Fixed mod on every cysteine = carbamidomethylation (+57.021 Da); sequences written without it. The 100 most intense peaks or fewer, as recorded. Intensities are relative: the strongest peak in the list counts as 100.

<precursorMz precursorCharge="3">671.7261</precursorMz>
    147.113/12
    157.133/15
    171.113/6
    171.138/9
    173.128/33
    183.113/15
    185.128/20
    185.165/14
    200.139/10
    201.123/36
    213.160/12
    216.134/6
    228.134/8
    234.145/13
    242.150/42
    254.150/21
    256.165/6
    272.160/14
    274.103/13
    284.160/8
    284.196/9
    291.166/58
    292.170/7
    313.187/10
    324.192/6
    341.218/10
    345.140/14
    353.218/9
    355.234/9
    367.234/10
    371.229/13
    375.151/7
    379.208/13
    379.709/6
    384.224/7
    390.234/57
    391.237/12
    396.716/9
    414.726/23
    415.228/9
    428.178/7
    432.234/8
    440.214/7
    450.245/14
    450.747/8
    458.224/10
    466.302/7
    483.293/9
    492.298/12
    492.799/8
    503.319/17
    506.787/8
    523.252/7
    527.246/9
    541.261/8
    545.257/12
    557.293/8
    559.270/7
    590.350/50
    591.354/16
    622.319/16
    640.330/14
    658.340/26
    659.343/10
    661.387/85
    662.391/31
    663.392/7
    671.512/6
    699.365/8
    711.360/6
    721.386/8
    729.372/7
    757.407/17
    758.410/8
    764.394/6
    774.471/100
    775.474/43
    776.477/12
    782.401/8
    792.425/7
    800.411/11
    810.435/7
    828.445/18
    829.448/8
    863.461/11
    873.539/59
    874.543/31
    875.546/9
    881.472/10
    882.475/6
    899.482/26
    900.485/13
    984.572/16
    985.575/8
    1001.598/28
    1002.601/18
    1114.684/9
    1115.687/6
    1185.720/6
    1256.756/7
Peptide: VTTGDAIVAALQVIASIVGSK (high, 99%)
PTMs: none
Formula: C89H157N23O29
Calculated monoisotopic mass: 2012.1518 Da
Precursor error: +2.3 ppm
Protein's organism: Aliivibrio salmonicida
Order taken from the database: V1-T2, T3-A6
Fragment annotation:
147.113  y1
157.133  int(AI-CO)
171.113  int(VA)
173.128  a2
183.113  b2-H2O
185.128  int(AI)
185.165  int(IV-CO)
200.139  int(QV-CO)
201.123  b2
213.160  int(IV)
216.134  y2-H2O
228.134  int(QV)
234.145  y2
242.150  int(LQ)
254.150  int(IAS-H2O)
256.165  int(AAL)
272.160  int(IAS)
274.103  int(TGD)
284.160  b3-H2O
284.196  int(AIV)
291.166  y3
292.170  y3 13C
313.187  int(ALQ)
341.218  int(LQV)
345.140  int(TGDA)
355.234  int(AIVA)
371.229  int(VIAS)
375.151  int(TTGD)
384.224  int(AALQ)
390.234  y4
391.237  y4 13C
492.298  y10-H2O^2
492.799  y10-H2O^2 13C
503.319  y5
527.246  b6-H2O
545.257  b6
590.350  y6
591.354  y6 13C
640.330  b7-H2O
658.340  b7
659.343  b7 13C
661.387  y7
662.391  y7 13C
663.392  y7 13C2
757.407  b8
758.410  b8 13C
774.471  y8
775.474  y8 13C
776.477  y8 13C2
810.435  b9-H2O
828.445  b9
829.448  b9 13C
873.539  y9
874.543  y9 13C
875.546  y9 13C2
881.472  b10-H2O
882.475  b10-H2O 13C
899.482  b10
900.485  b10 13C
984.572  y10-NH3
985.575  y10-NH3 13C
1001.598  y10
1002.601  y10 13C
1114.684  y11
1115.687  y11 13C
1185.720  y12
1256.756  y13

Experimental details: The sample analysed here came from Aliivibrio salmonicida LFI1238. The sample: strain: LFI1238; medium: minimal medium with 1% beta-chitin as sole carbon source; time: mid-exponential phase. Protease for the digest: trypsin. The mass spectrometer used was Q Exactive, with HCD as the fragmentation method.